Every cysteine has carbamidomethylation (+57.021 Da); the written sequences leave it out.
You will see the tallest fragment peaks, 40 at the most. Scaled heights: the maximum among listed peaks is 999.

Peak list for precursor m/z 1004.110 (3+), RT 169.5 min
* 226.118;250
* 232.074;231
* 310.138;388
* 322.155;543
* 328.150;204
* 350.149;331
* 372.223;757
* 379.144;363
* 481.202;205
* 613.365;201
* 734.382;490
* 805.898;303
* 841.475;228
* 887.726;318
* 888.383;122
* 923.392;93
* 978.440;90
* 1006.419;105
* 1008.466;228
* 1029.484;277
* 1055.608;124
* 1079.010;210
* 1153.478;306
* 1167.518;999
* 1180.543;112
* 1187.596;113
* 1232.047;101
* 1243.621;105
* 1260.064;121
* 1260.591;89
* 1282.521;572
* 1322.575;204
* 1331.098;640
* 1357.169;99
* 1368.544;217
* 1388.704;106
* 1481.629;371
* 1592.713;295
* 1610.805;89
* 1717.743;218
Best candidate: YWPTEPGEYAVHVICDDEDIRDSPF (high)
Modifications: only the fixed ones; Elemental formula: C135H188N32O45S; Monoisotopic mass: 3009.3127 Da; Share of listed intensity explained: 47%; Backbone bonds with an ion: 9 of 24; From protein: Filamin-C (FLNC, Q14315); Location: 630-654; Species: Homo sapiens
Peaks accounted for:
ion	m/z
y20++	1167.52
b22++	1331.10
a2	322.16
y6	734.38
internal-PTE-H2O	310.14
y12	1481.63
b2	350.15
y23+++	887.73
y14	1717.74
y11	1368.54
internal-PTE	328.15
b22-NH3++	1322.58
y21++	1232.05
y8	978.44

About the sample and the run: The sample was obtained from Homo sapiens. Conditions of this sample: material: cultured cells; medium: RPMI 1640 with 10% fetal calf serum. Which fragmentation method? HCD.